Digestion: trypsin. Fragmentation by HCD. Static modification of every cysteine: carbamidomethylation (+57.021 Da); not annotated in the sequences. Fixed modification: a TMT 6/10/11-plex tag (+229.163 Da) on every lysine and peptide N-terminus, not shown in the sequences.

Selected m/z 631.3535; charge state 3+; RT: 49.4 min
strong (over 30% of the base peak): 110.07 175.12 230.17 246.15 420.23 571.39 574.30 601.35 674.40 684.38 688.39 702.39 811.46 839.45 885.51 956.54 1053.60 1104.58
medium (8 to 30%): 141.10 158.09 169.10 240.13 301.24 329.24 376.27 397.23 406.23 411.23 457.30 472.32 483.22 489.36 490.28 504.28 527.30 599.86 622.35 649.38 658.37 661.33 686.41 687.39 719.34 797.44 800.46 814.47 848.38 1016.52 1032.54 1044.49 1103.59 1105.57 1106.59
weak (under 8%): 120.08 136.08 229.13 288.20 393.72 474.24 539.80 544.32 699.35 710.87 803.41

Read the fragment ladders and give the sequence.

The precursor appears at m/z 631.3535 with charge 3+; its neutral mass is 1891.039 Da.

y fragments, read from the C-terminus, starting with one water and one proton (19.018):
y1 175.12: +156.10 = R
y2 288.20: +113.08 = L/I
y4 472.32: +184.12 = a gap that could be A + L/I
y5 571.39: +99.07 = V
y6 686.41: +115.02 = D
y7 814.47: +128.06 = Q
y8 885.51: +71.04 = A
y9 956.54: +71.03 = A
y10 1053.60: +97.06 = P
From the end of the y ladder to the whole peptide (MH+): 838.45 = a stretch that the mass alone does not identify

Series: b; read from: N-terminus; start: a proton (1.007):
b1 329.24: +328.23 = V with the terminal +229.16
b2 457.30: +128.06 = Q
b3 544.32: +87.02 = S
b4 601.35: +57.03 = G
b5 702.39: +101.04 = T
b6 839.45: +137.06 = H

Combined: VQSGTHPAAQDV[gap 184.12]LR. These steps give only the mass of each gap. Leu and Ile weigh the same, so both are written L.

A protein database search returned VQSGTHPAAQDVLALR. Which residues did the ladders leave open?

LA accounts for the 184.12 gap (calc. 184.121).
Calculated mass 1891.048 Da; observed 1891.039 Da.

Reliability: firm, 99%
Peak identities:
| m/z | ion |
|---|---|
| 175.12 | y1 +R |
| 288.20 | y2 +L |
| 472.32 | y4 +LA |
| 571.39 | y5 +V |
| 686.41 | y6 +D |
| 814.47 | y7 +Q |
| 885.51 | y8 +A |
| 956.54 | y9 +A |
| 1053.60 | y10 +P |
| 527.30 | y10^2+ |
| 329.24 | b1 +V |
| 457.30 | b2 +Q |
| 544.32 | b3 +S |
| 601.35 | b4 +G |
| 702.39 | b5 +T |
| 839.45 | b6 +H |
| 420.23 | b6^2+ |
| 504.28 | b8^2+ +PA |
| 539.80 | b9^2+ +A |
| 661.33 | b11^2+ +QD |
| 710.87 | b12^2+ +V |
| 158.09 | y1-NH3 |
| 797.44 | y7-NH3 |
| 684.38 | b5-H2O |
| 411.23 | b6-H2O^2+ |
| 301.24 | a1 |
| 674.40 | a5 |
| 811.46 | a6 |
| 141.10 | PA-CO internal |
| 169.10 | PA internal |
| 240.13 | PAA internal |
| 483.22 | PAAQD internal |
| 110.07 | imm(H) |
| 230.17 | whole tag |